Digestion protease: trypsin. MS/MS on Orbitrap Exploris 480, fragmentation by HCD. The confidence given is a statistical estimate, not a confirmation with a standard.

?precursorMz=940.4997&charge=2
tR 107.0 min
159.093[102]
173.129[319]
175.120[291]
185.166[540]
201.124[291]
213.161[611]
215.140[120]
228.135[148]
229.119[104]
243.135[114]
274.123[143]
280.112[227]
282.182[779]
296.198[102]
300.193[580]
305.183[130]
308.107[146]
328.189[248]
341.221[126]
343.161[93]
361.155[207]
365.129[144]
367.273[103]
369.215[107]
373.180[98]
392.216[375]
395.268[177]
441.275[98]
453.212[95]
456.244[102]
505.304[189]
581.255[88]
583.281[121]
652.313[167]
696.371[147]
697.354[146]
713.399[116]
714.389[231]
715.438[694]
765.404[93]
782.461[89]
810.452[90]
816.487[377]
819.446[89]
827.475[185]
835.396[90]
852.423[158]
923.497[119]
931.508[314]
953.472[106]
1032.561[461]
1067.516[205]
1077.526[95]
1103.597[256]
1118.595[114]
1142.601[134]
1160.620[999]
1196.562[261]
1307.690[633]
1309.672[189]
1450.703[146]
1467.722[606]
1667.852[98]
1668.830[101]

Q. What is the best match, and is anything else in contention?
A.
- VLSIC(cam)FGATDTPLLSGTK | 99%

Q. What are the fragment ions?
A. y3+ = 305.183; y4+ = 392.216; y5+ = 505.304; y7+ = 715.438; y8+ = 816.487; y9+ = 931.508; y10+ = 1032.561; y11+ = 1103.597; y12+ = 1160.620; y13+ = 1307.690; y14+ = 1467.722; y16+ = 1667.852; b2+ = 213.161; b3+ = 300.193; y12-H2O+ = 1142.601; y14-NH3+ = 1450.703; b3-H2O+ = 282.182; b4-H2O+ = 395.268; a2+ = 185.166; internal LS-CO = 173.129; internal LS = 201.124; internal IC(cam) = 274.123; internal C(cam)F-CO = 280.112; internal C(cam)F = 308.107; internal SIC(cam) = 361.155; internal C(cam)FG = 365.129

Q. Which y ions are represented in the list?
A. y3, y4, y5, y7, y8, y9, y10, y11, y12, y13, y14 and y16.